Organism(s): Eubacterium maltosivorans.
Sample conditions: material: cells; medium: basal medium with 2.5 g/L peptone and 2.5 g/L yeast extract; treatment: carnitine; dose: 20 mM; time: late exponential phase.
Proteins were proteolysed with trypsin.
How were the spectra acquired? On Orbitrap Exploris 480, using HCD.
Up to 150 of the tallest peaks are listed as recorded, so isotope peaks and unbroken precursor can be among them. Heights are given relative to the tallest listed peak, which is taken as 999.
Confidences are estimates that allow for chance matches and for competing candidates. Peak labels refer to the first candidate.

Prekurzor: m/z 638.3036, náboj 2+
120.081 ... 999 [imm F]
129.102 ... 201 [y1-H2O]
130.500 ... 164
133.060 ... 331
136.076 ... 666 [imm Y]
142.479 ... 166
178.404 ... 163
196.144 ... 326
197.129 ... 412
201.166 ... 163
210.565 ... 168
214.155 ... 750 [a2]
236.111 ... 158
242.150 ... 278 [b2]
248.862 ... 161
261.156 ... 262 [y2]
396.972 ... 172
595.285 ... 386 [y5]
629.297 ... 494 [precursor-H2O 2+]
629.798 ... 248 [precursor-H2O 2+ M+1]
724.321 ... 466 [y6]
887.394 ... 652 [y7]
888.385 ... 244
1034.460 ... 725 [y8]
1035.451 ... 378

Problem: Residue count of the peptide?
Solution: The peptide is 10 residues long.

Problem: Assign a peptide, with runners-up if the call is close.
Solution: {"QLFYENGYNK": "99%"}

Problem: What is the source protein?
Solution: TetR/AcrR family transcriptional regulator (CPZ25_017690, A0A4P9CBQ2), residues 21 to 30.

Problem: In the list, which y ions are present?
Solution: y2, y5, y6, y7 and y8.

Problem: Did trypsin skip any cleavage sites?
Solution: No missed sites.